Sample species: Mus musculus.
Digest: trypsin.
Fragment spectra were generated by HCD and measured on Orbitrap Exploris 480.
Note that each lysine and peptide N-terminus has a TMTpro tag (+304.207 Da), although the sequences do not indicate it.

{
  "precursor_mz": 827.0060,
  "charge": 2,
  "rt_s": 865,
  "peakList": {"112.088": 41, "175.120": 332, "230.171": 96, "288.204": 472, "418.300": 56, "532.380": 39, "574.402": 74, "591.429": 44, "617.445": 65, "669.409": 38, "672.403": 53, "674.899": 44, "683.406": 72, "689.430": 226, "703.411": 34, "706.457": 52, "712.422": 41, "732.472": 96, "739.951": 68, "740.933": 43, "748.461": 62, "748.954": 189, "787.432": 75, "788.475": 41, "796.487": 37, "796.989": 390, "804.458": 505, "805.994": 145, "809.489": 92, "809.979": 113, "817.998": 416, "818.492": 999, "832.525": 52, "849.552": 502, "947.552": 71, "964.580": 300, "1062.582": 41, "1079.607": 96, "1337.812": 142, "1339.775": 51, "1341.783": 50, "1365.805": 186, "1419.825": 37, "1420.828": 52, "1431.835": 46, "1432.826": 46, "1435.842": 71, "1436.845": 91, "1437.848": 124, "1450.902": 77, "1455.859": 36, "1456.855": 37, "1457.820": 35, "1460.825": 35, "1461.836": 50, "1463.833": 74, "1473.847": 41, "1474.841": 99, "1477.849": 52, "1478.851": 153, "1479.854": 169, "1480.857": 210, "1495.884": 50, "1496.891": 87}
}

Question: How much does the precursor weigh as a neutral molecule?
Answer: With 1.00728 as the proton mass, (m/z − 1.00728) × 2 = 1651.997 Da.

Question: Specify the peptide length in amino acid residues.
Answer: Length: 8 residues.

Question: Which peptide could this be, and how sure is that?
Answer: LRDDKELR
Estimated confidence: 99%

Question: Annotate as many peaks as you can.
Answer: p-NH3 2+ (818.49), b_4 (804.46), y_4 (849.55), y_2 (288.20), p-H2O 2+ (818.00), y_1 (175.12), y_5 (964.58), b_3 (689.43), b_6 (1365.81), a_6 (1337.81), y_6 (1079.61), b_4-NH3 (787.43), b_2 (574.40), b_6 2+ (683.41), y_5-NH3 (947.55), b_7 2+ (739.95), b_1 (418.30), b_3-NH3 (672.40), y_4-NH3 (832.53), b_6-NH3 2+ (674.90), y_6-NH3 (1062.58), immonium R-NH3 (112.09)

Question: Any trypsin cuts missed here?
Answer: n = 2; after R2 and K5.

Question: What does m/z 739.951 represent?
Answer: The identity of the m/z 739.951 peak is b_7 2+: the first 7 residues (LRDDKEL), charge 2+.